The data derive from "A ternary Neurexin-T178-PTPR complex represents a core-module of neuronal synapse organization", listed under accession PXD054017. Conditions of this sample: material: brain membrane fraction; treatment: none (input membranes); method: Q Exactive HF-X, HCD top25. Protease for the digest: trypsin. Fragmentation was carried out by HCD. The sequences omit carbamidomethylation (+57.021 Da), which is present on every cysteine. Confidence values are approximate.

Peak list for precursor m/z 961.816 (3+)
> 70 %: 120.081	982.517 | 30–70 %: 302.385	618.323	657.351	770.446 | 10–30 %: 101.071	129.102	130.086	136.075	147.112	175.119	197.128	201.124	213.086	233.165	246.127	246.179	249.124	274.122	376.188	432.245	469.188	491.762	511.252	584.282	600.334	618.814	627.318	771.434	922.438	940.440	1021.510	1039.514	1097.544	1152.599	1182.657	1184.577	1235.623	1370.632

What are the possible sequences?
VPEDMPLGTVLTFLDASDPDLGPAGEVK
Match confidence: near certain, 99%

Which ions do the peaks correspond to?
m/z 120.081: imm F
m/z 129.102: y1-H2O
m/z 130.086: y1-NH3
m/z 147.112: y1
m/z 197.128: b2
m/z 201.124: int(TV)
m/z 213.086: int(DP)
m/z 246.179: y2
m/z 249.124: int(TF)
m/z 376.188: int(FLD)
m/z 432.245: y4
m/z 491.762: y10++
m/z 584.282: y12-NH3++
m/z 600.334: y6
m/z 657.351: y7
m/z 770.446: y8
m/z 922.438: b9-H2O
m/z 940.440: b9
m/z 982.517: y10
m/z 1021.510: b10-H2O
m/z 1039.514: b10
m/z 1097.544: y11
m/z 1152.599: b11
m/z 1184.577: y12
m/z 1235.623: b12-H2O
m/z 1370.632: y14

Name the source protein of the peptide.
Protocadherin Fat 2 (Fat2, Q5F226, Mus musculus), residues 934 to 961 (not unique: other genes encoding it, 1).

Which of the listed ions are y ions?
y1, y2, y4, y6, y7, y8, y10, y11, y12 and y14.

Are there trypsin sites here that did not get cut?
Missed sites: 0.

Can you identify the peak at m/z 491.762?
m/z 491.762, ion y10++, the last 10 residues (PDLGPAGEVK), charge 2+.